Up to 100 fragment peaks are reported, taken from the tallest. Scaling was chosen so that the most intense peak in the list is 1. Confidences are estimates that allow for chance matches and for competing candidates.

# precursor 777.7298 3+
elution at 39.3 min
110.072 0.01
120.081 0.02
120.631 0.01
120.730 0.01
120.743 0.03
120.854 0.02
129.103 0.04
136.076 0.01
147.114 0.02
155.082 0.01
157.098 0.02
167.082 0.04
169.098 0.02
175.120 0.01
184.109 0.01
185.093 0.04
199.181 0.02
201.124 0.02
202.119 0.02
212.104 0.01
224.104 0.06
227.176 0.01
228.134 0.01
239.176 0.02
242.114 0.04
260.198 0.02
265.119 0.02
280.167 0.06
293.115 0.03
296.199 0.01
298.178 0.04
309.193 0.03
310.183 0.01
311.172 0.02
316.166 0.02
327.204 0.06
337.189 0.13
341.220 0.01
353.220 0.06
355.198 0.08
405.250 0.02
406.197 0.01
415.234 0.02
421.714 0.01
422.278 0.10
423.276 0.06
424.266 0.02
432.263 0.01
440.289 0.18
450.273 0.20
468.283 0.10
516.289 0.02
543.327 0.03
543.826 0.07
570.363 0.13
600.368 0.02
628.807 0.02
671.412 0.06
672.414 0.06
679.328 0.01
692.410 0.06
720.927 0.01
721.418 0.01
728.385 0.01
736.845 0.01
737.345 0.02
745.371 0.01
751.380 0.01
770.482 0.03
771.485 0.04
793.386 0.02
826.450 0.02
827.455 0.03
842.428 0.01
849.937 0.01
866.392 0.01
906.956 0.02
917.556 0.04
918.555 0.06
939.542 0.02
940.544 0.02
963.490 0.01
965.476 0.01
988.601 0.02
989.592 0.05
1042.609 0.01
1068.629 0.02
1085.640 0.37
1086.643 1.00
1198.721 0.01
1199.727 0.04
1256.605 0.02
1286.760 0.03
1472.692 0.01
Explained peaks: y1 +R at 175.120; y7 at 751.380; y8 +D at 866.392; y9 +V at 965.476; y12 +PGH at 1256.605; y12²⁺ at 628.807; y13²⁺ +T at 679.328; y14 +D at 1472.692; y14²⁺ at 736.845; y15²⁺ +I at 793.386; y16²⁺ +L at 849.937; y17²⁺ +N at 906.956; y18²⁺ +I at 963.490; b2 +EY at 293.115; b3 +L at 406.197; b6-H2O at 728.385; a2 at 265.119; imm H at 110.072; imm F at 120.081; imm Y at 136.076; y14²⁺ isotope at 737.345
What it could be:
  EYLINLIDTPGHVDFGGDVTR - strong
Modifications: none; Theoretical neutral mass: 2330.1543 Da; Bonds covered: 12 of 20; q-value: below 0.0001; Protein match: Elongation factor 2 (fusA, Q6LXI2); Location: 87-107; Protein's organism: Methanococcus maripaludis
Looks chimeric with: LGPSLPAFVTPNVLK, charge 2, m/z 776.96; its peaks: y1 at 147.114; y2 at 260.198; b4 at 355.198; b5 at 468.283; y5 at 570.363; y6 at 671.412; y7 at 770.482; y10 at 1085.640; y11 at 1198.721

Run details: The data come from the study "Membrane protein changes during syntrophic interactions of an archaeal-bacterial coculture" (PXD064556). Species in the dataset: Nitratidesulfovibrio vulgaris str. Hildenborough and Methanococcus maripaludis S2. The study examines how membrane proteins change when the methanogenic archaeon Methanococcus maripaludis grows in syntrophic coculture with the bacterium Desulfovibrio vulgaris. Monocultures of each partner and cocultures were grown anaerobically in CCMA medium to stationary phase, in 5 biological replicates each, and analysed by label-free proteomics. The sample: material: whole cells; medium: CCMA medium, anaerobic, 37 °C; time: stationary phase. Protein cleavage by trypsin. Instrument used: Orbitrap Exploris 480. Fragmentation used: HCD.